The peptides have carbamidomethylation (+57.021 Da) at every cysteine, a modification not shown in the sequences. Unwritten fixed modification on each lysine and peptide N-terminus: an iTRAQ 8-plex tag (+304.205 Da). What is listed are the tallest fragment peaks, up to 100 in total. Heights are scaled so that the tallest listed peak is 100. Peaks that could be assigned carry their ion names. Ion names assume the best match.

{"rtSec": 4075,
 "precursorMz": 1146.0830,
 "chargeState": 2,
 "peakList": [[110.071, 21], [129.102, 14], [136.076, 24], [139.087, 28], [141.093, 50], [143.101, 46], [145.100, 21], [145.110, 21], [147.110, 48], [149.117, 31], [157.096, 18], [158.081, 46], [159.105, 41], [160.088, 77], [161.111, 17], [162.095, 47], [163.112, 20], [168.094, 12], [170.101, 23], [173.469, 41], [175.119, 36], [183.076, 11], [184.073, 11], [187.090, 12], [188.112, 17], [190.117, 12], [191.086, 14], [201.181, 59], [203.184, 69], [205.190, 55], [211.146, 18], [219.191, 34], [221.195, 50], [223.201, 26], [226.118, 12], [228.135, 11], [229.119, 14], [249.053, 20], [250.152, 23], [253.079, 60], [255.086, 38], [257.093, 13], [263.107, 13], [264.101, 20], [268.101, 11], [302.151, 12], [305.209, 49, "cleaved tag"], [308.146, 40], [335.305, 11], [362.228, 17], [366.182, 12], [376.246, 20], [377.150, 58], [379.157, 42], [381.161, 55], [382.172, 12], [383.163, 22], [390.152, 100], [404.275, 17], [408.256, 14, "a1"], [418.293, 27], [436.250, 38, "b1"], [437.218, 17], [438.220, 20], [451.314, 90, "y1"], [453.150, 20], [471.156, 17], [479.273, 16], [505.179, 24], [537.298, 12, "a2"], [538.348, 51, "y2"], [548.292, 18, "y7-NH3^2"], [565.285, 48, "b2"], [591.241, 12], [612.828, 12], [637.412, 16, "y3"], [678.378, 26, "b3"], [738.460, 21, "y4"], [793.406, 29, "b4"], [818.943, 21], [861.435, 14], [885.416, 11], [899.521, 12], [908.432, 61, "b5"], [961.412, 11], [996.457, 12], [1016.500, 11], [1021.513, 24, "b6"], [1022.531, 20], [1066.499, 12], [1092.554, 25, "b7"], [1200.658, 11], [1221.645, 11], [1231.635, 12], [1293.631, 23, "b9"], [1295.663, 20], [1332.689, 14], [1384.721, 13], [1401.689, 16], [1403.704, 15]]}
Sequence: MEIDDLASNMETVSK
Match probability: 99%
Alternatives: -
Modifications: only the fixed ones; Precursor mass error: -5.7 ppm; Share of listed intensity explained: 20%; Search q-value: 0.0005; Stretches of unproven order: S8-N9, M10-E11

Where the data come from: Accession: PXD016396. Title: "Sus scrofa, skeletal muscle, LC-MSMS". organism=Sus scrofa domesticus. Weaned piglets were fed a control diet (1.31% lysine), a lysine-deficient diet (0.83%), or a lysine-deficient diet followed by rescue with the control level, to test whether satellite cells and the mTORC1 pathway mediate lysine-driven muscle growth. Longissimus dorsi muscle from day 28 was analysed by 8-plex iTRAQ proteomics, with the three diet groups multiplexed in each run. Recorded for this sample: run type: fraction series; strain: Duroc x Landrace x Large White crossbred; material: longissimus dorsi skeletal muscle; multiplexed diets: control (1.31% lysine), lysine deficiency (0.83% lysine), lysine rescue, pooled reference; fraction: 10. Digestion: trypsin. The fragmentation method was HCD, and the measurements were made on Orbitrap Fusion.